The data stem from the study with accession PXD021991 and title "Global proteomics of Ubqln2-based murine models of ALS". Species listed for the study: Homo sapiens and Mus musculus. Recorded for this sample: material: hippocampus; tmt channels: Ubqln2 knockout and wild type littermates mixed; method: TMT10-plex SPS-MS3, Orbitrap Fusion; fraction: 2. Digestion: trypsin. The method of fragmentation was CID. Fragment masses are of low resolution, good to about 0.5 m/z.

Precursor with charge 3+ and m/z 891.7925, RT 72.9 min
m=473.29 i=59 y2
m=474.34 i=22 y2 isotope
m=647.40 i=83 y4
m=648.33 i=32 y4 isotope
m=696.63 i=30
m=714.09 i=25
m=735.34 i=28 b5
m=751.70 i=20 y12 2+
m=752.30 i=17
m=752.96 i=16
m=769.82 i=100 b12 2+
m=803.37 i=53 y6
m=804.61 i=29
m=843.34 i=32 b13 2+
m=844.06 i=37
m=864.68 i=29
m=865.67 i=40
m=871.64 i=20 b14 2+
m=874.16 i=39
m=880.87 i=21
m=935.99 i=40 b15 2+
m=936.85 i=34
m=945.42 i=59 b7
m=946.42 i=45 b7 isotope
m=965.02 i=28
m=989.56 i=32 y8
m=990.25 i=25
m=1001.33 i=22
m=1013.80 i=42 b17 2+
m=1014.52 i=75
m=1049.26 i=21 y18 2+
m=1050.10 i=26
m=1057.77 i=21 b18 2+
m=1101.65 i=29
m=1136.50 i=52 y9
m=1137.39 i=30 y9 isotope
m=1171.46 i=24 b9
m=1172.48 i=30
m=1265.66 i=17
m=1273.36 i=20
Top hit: (+229.16)-MSESAPLPETHQFGEGVSSPK(+229.16), probability 99%
Mods: a TMT 6/10/11-plex tag on the N-terminus and a TMT 6/10/11-plex tag on K21; Elemental formula: C111[13C]8H187N27[15N]2O38S; Calculated mass: 2672.3522 Da; Error: +1.3 ppm; Intensity explained: 58%; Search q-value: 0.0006; Source protein: Neurosecretory protein VGF (Vgf, Q0VGU4); Protein positions: 238-258; Taxon: Mus musculus; Observed mass: 2672.356 Da; Stretches of unproven order: M1-E3, S4-A5, P6-L7, P8-E9, T10-Q12, G16-V17, P20-K21